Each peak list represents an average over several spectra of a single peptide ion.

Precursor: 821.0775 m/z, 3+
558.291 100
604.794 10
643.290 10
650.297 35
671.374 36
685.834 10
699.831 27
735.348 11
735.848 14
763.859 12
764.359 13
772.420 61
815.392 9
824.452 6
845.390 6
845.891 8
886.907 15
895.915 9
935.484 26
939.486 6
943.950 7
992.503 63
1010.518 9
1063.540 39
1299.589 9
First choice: LLPHYSLDAC(cam)EVAGYTIPANTR 90%
Modified residues: carbamidomethylation on C10
Formula: C109H169N29O34S
Calculated mass: 2460.2107 Da
Share of listed intensity explained: 93%
Bond coverage: 10 of 21
Protein match: indole-2-monooxygenase (CYP71C4, Q43257)
Residues the ladder does not order: L1-L7, C10-E11, P18-R22
Peak assignments:
y5: 558.291
y6 +I: 671.374
y7 +T: 772.420
y8 +Y: 935.484
y9 +G: 992.503
y10 +A: 1063.540
b7: 824.452
b8 +D: 939.486
b9 +A: 1010.518
b11 +C(cam)E: 1299.589
b11++: 650.297
b12++ +V: 699.831
b13++ +A: 735.348
b14++ +G: 763.859
b15++ +Y: 845.390
b16++ +T: 895.915
b16-H2O++: 886.907
p-NH3+++: 815.392
b13++ 13C: 735.848
b14++ 13C: 764.359
b15++ 13C: 845.891

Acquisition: Sample from Zea mays. Fragmented by CID.